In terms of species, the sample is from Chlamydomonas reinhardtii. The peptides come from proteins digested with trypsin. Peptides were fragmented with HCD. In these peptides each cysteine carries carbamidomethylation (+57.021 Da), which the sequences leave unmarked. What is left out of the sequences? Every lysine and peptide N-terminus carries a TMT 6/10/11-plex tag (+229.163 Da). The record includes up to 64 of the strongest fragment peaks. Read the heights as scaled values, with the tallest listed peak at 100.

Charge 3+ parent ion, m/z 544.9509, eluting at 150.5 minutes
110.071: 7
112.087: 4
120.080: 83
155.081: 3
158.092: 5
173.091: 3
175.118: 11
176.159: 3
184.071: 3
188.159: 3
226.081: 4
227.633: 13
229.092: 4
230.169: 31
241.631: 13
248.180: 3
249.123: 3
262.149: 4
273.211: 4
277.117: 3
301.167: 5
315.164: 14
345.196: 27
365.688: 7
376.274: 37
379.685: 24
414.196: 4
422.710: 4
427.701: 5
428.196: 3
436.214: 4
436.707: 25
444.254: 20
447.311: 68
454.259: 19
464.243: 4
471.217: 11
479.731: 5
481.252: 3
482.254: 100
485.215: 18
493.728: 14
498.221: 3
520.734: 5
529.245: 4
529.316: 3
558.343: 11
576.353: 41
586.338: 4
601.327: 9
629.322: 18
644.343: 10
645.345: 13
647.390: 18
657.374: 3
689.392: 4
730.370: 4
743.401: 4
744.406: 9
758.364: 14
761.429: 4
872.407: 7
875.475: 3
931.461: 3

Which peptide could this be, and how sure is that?
DHFENNAEAK (very high)

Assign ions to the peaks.
376.274: y1 +K
447.311: y2 +A
576.353: y3 +E
647.390: y4 +A
761.429: y5 +N
875.475: y6 +N
345.196: b1 +D
482.254: b2 +H
241.631: b2++
629.322: b3 +F
315.164: b3++
758.364: b4 +E
379.685: b4++
872.407: b5 +N
436.707: b5++
493.728: b6++ +N
529.245: b7++ +A
558.343: y3-H2O
744.406: y5-NH3
464.243: b2-H2O
427.701: b5-H2O++
428.196: b5-NH3++
485.215: b6-NH3++
520.734: b7-NH3++
454.259: a2
601.327: a3
730.370: a4
229.092: int(NN)
249.123: int(FE-CO)
277.117: int(FE)
110.071: Imm-H
120.080: Imm-F
230.169: tag ion

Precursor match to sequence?
Compared with the calculated m/z (544.9509), the error amounts to 0.0 ppm.

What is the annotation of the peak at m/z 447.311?
At m/z 447.311: y2, corresponding to the last 2 residues (AK), charge 1+.